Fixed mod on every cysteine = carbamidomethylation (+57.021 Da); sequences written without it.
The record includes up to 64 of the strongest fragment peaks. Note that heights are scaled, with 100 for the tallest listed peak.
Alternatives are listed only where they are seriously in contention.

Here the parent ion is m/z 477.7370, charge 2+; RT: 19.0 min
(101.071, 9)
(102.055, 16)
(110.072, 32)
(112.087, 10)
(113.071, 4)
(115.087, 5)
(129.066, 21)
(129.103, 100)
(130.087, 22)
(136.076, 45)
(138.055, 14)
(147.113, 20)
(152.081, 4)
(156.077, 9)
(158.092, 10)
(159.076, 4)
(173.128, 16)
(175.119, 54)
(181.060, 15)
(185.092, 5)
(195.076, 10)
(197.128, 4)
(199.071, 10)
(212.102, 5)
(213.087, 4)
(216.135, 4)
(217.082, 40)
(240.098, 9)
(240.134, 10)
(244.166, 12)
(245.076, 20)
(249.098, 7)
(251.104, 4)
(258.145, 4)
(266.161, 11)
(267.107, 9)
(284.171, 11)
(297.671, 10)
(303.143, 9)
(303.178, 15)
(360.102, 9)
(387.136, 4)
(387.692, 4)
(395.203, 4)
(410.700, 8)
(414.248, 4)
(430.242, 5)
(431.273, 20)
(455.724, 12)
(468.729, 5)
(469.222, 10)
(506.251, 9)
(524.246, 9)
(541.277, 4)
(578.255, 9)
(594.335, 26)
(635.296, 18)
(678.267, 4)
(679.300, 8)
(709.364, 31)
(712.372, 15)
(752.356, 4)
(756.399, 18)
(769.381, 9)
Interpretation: YREETTR, probability 99%
Modified residues: none; Precursor error: +2.9 ppm; Taxon: Homo sapiens; Observed mass: 953.459 Da
Labelled peaks: y1 175.119, y4 506.251, y5 635.296, b4 578.255, b5 679.300, y1-NH3 158.092, y6-NH3(2+) 387.692, b2-NH3 303.143, p-H2O(2+) 468.729, p-NH3(2+) 469.222, immonium E 102.055, immonium R-NH3 112.087, immonium Y 136.076

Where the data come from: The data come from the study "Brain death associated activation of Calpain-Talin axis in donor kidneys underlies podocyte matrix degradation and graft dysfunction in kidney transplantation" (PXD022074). Species of origin: Homo sapiens. Conditions of this sample: run type: fraction series; material: kidney cortex biopsy, pooled; fraction: gel slice 07. Proteins were cut into peptides with trypsin. What were the spectra measured on? Q Exactive HF.